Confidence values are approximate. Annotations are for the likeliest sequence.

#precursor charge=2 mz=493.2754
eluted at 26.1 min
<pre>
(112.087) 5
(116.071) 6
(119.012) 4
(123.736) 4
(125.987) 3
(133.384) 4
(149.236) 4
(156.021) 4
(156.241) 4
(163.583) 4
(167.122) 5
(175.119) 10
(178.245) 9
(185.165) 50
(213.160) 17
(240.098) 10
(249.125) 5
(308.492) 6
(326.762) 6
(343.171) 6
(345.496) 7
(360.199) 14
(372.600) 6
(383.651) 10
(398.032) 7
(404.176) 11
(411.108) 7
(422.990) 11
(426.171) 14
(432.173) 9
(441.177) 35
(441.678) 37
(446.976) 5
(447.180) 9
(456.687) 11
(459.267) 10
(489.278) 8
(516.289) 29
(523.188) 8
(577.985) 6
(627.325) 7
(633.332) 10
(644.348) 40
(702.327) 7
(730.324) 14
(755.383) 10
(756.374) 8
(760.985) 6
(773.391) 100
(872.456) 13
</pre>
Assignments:
175.119  y1 +R
360.199  y3 +NA
459.267  y4 +V
516.289  y5 +G
644.348  y6 +Q
773.391  y7 +E
872.456  y8 +V
213.160  b2 +LV
343.171  y3-NH3
627.325  y6-NH3
755.383  y7-H2O
185.165  a2
112.087  Imm-R-NH3
Peptide: LVEQGVNAR
Assignment confidence: 99%
Competing matches: none found
Monoisotopic mass: 984.5352 Da; Precursor mass error: +1.0 ppm; Matched intensity: 49%; Bonds covered: 7 of 8; Residues whose order the peaks leave open: N7-A8

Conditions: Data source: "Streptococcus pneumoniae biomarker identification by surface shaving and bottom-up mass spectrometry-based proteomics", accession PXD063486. This sample is of Streptococcus pneumoniae origin. For digestion, trypsin was used.